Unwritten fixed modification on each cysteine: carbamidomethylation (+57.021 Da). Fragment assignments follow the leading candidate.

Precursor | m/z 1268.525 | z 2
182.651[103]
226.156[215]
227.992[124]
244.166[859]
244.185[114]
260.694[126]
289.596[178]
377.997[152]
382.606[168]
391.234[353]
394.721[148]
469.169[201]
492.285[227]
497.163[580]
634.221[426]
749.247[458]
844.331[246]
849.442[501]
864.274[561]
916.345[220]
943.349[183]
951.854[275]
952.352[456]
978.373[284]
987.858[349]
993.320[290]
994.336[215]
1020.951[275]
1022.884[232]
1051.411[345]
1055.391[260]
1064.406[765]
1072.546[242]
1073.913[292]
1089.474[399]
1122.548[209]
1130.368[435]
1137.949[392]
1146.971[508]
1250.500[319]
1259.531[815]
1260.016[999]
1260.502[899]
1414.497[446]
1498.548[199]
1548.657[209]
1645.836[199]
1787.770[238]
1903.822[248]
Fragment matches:
244.17 → y(2) +PK
391.23 → y(3) +F
492.29 → y(4) +T
849.44 → y(9)
1122.55 → y(12) +TGD
1787.77 → y(17)
497.16 → b(4)
634.22 → b(5) +H
749.25 → b(6) +D
864.27 → b(7) +D
993.32 → b(8) +E
1130.37 → b(9) +H
1414.50 → b(11) +FH
916.35 → b(16)²⁺
951.85 → b(17)²⁺ +A
1022.88 → b(19)²⁺ +AA
226.16 → y(2)-H2O
978.37 → b(18)-H2O²⁺
1064.41 → b(20)-H2O²⁺
1137.95 → b(21)-H2O²⁺
469.17 → a(4)
1259.53 → prec-H2O²⁺
1260.02 → prec-NH3²⁺
952.35 → b(17)²⁺ iso1
Candidate sequences:
#1 (ac)-SDDHHDDEHFHTGDSGAAATFPK (near certain)
Modified residues: acetylation on the N-terminus
Molecular formula: C107H146N32O41
Monoisotopic mass: 2535.0323 Da
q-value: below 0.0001
Order not shown by the fragments: S1-H4, F10-H11, T12-D14, S15-G16, P22-K23

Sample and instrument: The protein sample was treated with trypsin for digestion. The technique used to fragment the peptides was HCD.